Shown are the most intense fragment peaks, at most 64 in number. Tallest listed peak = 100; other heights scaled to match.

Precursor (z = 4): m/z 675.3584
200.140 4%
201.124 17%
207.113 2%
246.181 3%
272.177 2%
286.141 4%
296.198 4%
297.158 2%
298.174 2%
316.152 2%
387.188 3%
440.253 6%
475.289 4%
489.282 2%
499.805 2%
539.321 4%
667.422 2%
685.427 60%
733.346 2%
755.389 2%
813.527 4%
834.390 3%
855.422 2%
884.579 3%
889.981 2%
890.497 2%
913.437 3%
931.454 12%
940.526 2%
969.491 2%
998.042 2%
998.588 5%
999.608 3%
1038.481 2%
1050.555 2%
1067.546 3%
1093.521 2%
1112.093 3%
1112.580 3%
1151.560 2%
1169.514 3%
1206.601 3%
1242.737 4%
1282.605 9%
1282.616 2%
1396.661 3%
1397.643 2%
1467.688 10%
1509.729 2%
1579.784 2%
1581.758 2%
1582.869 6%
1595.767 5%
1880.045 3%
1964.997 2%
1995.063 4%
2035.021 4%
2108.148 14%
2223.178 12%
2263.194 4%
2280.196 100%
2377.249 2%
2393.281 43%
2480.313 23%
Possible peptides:
  LSLGDLD[Carbamidomethyl]TLMPQDMINAKPISAAVK	15%
  LSLGDLDTLM[Carbamidomethyl]PQDMINAKPISAAVK	15%
Explained peaks for the leading candidate: 201.124 is b2 | 246.181 is y2 | 286.141 is int. LGD | 296.198 is b3-H2O | 387.188 is int. LD[Carbamidomethyl]T | 440.253 is int. PISAA | 475.289 is y5 | 499.805 is y10^2 | 539.321 is int. PISAAV | 667.422 is y7-H2O | 685.427 is y7 | 813.527 is y8 | 998.588 is y10 | 1050.555 is y19^2 | 1112.580 is b20^2 | 1242.737 is y12 | 1582.869 is y15 | 2480.313 is y23-H2O

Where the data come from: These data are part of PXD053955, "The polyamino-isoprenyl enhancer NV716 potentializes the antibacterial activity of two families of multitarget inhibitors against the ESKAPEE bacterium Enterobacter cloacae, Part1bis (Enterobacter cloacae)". Source species: Enterobacter cloacae. Recorded for this sample: strain: ATCC 23355; material: cell lysate; extract: streptavidin enrichment of click-labelled proteins. Digestion protease: trypsin. For these measurements the instrument was Q Exactive Plus. These are deconvoluted peaks, so an ion of higher charge, the precursor included, can appear at its 1+ m/z.